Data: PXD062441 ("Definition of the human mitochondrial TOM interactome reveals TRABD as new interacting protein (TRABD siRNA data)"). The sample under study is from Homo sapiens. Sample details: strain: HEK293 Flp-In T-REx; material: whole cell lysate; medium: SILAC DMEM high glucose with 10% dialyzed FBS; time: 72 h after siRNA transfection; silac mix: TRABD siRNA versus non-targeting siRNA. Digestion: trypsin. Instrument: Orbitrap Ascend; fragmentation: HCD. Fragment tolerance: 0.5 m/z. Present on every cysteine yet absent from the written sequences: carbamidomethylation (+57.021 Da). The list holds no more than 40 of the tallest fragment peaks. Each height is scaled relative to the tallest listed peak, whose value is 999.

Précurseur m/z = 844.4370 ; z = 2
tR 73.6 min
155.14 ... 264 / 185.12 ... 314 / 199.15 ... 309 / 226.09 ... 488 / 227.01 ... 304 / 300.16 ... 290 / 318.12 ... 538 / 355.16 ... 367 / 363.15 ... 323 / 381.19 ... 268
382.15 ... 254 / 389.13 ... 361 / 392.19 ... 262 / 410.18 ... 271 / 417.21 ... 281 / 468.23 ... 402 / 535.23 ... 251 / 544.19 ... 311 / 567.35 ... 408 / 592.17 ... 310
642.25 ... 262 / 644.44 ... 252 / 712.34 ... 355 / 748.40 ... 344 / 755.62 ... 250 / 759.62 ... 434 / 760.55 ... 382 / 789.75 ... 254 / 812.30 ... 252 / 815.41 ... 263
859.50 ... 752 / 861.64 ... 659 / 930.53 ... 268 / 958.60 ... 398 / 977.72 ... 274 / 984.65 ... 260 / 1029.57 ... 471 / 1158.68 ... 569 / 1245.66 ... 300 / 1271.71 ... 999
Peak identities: 155.14 = y1 +K[Label:13C(6)15N(2)], 355.16 = y3 +SL, 468.23 = y4 +L, 712.34 = y6 +ED, 859.50 = y7 +F, 958.60 = y8 +V, 1029.57 = y9 +A, 1158.68 = y10 +E, 1271.71 = y11 +I, 318.12 = b3 +ADM, 417.21 = b4 +V, 300.16 = b3-H2O, 642.25 = b6-NH3
Candidates, best first: {"ADMVIEAVFEDLSLK[Label:13C(6)15N(2)]": 0.99}
Molecular formula: C69[13C]6H122N14[15N]2O25S | Calculated mass: 1686.8630 Da | Intensity explained: 41% | Backbone bonds with an ion: 10 of 14 | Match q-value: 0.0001 | Protein: Trifunctional enzyme subunit alpha, mitochondrial (HADHA, P40939) | Protein positions: 441-455 | Taxon: Homo sapiens | Measured neutral mass: 1686.859 Da